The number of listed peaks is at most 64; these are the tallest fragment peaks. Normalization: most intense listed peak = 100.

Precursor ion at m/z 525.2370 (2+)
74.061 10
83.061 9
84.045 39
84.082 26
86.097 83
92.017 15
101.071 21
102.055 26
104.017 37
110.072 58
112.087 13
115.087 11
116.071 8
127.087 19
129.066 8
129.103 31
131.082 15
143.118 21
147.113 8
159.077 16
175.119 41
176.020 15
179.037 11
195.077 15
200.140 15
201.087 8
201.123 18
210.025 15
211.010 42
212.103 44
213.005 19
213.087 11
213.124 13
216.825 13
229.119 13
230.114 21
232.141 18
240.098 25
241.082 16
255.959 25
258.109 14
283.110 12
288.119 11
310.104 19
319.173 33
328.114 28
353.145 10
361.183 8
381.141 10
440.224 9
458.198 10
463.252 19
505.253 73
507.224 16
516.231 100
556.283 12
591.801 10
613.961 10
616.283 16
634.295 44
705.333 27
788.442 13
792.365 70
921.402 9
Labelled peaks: 175.119 is y1 +R | 232.141 is y2 +G | 319.173 is y3 +S | 505.253 is y4 +W | 634.295 is y5 +E | 705.333 is y6 +A | 792.365 is y7 +S | 921.402 is y8 +E | 258.109 is b2 +QE | 616.283 is y5-18 | 240.098 is b2-18 | 241.082 is b2-17 | 328.114 is b3-17 | 101.071 is a1 | 230.114 is a2 | 516.231 is precursor-18^2 | 288.119 is ESA internal | 84.045 is Imm-E-18 | 102.055 is Imm-E | 112.087 is Imm-R-17
ID: QESAEWSGR
Chance of being right: 0.99
Modifications: none | Formula: C43H64N14O17 | Theoretical neutral mass: 1048.4574 Da | Precursor error: +2.0 ppm | Intensity explained: 44% | Taxon: Candidatus Nitrospira | Order taken from the database: none

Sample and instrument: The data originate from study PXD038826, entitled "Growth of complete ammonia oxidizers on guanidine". Sample source (organism): Candidatus Nitrospira inopinata. Proteomics of the comammox bacterium Nitrospira inopinata grown on guanidine or ammonium as sole substrate. The design compares protein expression between the two substrate treatments, with replicate cultures. Digested with trypsin. Instrument and fragmentation method: Q Exactive HF, HCD.